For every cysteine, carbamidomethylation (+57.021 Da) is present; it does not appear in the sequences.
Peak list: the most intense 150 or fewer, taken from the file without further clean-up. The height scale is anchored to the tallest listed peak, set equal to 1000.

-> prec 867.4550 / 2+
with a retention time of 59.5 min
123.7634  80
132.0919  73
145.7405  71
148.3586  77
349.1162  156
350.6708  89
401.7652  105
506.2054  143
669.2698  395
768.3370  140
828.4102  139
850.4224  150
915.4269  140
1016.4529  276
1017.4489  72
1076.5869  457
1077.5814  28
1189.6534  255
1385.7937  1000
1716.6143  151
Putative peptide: SNM[Oxidation]PVILINQSAFQR 90%
Modified residues: oxidation on M3
Formula: C75H124N22O23S
Monoisotopic mass: 1732.8930 Da
Matched intensity: 51%
Residues the ladder does not order: S1-M3, P4-V5, N9-R15
Assigned peaks: 850.4224 (y7) | 1076.5869 (y9 +LI) | 1189.6534 (y10 +I) | 1385.7937 (y12 +PV) | 349.1162 (b3 +SNM[Oxidation]) | 1077.5814 (y9 M+1)

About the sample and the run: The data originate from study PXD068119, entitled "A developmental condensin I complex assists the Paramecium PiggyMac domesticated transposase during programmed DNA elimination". Sample source (organism): Paramecium tetraurelia. Cleaved with trypsin. Instrument of acquisition: timsTOF Pro 2.